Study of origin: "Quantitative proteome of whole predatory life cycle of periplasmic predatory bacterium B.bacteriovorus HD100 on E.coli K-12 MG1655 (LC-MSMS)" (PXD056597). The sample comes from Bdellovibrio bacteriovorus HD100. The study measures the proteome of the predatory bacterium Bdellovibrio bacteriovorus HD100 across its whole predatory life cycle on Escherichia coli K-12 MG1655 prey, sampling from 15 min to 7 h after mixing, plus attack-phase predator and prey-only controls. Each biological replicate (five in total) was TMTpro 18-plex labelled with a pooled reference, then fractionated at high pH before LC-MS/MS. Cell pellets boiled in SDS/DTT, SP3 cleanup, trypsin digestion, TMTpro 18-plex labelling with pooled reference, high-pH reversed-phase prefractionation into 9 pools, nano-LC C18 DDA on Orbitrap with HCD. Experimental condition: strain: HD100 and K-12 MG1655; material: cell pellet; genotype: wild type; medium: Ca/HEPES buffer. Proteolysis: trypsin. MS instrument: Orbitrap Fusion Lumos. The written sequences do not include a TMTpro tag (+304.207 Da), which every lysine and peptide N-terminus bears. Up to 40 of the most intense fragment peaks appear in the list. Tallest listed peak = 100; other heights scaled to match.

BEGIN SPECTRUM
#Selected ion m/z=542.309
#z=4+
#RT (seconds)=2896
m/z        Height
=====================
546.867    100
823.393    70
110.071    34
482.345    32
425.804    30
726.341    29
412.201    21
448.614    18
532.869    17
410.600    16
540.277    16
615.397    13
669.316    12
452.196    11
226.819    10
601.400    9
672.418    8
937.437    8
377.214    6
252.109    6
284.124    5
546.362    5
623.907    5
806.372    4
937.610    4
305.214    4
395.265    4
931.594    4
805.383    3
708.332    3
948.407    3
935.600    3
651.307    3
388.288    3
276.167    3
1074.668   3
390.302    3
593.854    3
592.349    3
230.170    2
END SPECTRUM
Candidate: LKLEHNPGEYTTR (prob. 99%)
Explained intensity: 84%; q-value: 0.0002; Organism: Bdellovibrio bacteriovorus; Measured neutral mass: 2165.207 Da; Residues the ladder does not order: L1-K2, T12-R13
Fragment assignments: 110.071 -> H immonium; 252.109 -> internal-HN; 276.167 -> y2; 284.124 -> internal-PGE; 305.214 -> tag ion; 377.214 -> y3; 390.302 -> a1; 410.600 -> b5+++; 412.201 -> y7++; 425.804 -> b2++; 448.614 -> b6+++; 482.345 -> b3++; 540.277 -> y4; 546.867 -> b4++; 615.397 -> b5++; 651.307 -> y5-H2O; 669.316 -> y5; 672.418 -> b6++; 708.332 -> y6-H2O; 726.341 -> y6; 805.383 -> y7-H2O; 806.372 -> y7-NH3; 823.393 -> y7; 937.437 -> y8